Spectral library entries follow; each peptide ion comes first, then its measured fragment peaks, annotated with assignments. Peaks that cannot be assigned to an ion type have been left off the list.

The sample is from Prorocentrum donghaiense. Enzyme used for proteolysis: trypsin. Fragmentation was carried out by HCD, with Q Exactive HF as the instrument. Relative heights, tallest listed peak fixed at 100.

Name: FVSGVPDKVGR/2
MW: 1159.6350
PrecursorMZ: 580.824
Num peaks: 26
120.081 100 immonium F
175.119 14 y1
187.109 2 int(VS)
216.134 6 int(DK-CO)
219.149 80 a2
232.140 4 y2
244.128 12 int(DK)
247.144 21 b2
334.176 4 b3
336.199 3 y6^2
341.181 2 int(PDK)
363.201 2 a4
373.187 7 b4-H2O
391.196 11 b4
407.210 4 b8-NH3^2
440.251 2 int(VPDK)
457.752 2 y9^2
459.303 23 y4
574.328 3 y5
654.356 4 y6-NH3
671.382 72 y6
770.451 2 y7
827.470 11 y8
897.484 2 y9-NH3
914.504 59 y9
1013.564 2 y10
Chance of being right: 99%

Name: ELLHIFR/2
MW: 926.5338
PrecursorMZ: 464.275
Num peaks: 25
102.055 13 a1
110.071 100 immonium H
112.087 3 immonium R-NH3
120.081 33 immonium F
158.092 7 y1-NH3
175.119 50 y1
199.180 13 int(LL-CO)
215.138 84 a2
223.155 26 int(LH-CO)
225.123 11 b2-H2O
227.174 2 int(LL)
233.164 5 int(IF-CO)
243.133 29 b2
251.150 34 int(LH)
261.158 3 int(IF)
305.160 8 y2-NH3
322.186 33 y2
364.234 8 int(LLH)
435.271 71 y3
475.267 10 b4-H2O
493.275 2 b4
555.307 3 y4-NH3
572.329 73 y4
685.413 44 y5
798.498 2 y6
Chance of being right: 99%

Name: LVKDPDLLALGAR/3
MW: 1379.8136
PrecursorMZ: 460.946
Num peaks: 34
101.071 4 int(GA-CO)
129.066 2 int(GA)
157.133 21 int(LA-CO)
158.092 17 y1-NH3
175.119 35 y1
185.128 13 int(LA)
185.165 25 a2
199.180 12 int(LL-CO)
213.087 11 int(DP)
213.159 8 b2
227.175 5 int(LL)
229.129 6 y2-NH3
242.150 6 int(ALG)
244.129 9 int(KD)
246.155 2 y2
286.150 17 y3-NH3
303.177 63 y3
313.187 2 int(ALGA)
326.170 13 b6-NH3^2
328.114 7 int(DPD)
399.234 5 y4-NH3
416.261 59 y4
439.258 6 b4-NH3
441.197 7 int(DPDL)
456.208 14 int(KDPD)
456.281 16 b4
470.274 4 y5-NH3
487.298 100 y5
600.381 24 y6
668.360 21 b6
713.462 2 y7
781.444 27 b7
925.541 6 y9
965.571 2 b9
Chance of being right: 99%